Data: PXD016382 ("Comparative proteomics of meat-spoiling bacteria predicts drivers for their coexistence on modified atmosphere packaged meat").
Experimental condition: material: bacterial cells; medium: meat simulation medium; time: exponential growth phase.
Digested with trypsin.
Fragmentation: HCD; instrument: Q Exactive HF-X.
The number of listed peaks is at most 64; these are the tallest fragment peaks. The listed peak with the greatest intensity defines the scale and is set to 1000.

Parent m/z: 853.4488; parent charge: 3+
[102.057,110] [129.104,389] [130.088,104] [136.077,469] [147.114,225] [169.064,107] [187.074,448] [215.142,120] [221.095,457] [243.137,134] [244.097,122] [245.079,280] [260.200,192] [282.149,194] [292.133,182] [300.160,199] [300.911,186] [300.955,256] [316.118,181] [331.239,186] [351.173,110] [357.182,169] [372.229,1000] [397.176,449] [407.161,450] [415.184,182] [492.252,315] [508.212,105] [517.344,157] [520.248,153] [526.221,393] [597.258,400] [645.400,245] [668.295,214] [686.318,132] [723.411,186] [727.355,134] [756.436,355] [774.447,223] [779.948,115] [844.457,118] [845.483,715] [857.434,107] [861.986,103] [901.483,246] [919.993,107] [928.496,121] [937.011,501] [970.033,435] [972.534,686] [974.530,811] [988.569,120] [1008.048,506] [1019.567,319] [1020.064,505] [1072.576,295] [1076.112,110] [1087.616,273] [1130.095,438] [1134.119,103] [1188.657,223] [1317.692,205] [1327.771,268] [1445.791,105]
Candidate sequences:
  EGLDEAAANELKETLEAT[Formyl]GASVALK (90%)
PTMs: formylation on T18 | Share of listed intensity explained: 67% | Source protein: Large ribosomal subunit protein bL12 (rplL, A0A9Q3SVM8) | Position in protein: 97-121 | Protein's organism: Leuconostoc gasicomitatum | Measured neutral mass: 2557.325 Da
Annotation: y10 (974.53), y9 (845.48), y19++ (972.53), y20++ (1008.05), y18++ (937.01), b4-H2O (397.18), b2 (187.07), y22++ (1130.10), b6-H2O (597.26), b5-H2O (526.22), y1-H2O (129.10), y8-H2O (756.44), y21++ (1072.58), internal-DE (245.08), y11 (1087.62), y17++ (901.48), y7 (645.40), y1 (147.11), y12 (1188.66), y8 (774.45), b7-H2O (668.30), y13 (1317.69), b3 (300.16), b3-H2O (282.15), y2 (260.20), y3 (331.24), y14++ (723.41), b4 (415.18), internal-DEA (316.12), internal-NEL (357.18), y5 (517.34), b14-H2O++ (727.36), internal-EL (243.14), b7 (686.32), internal-NE (244.10), y18-NH3++ (928.50), internal-TL (215.14), y16++ (844.46), y15++ (779.95), a1 (102.06), b16++ (857.43), b2-H2O (169.06), y14 (1445.79), y1-NH3 (130.09)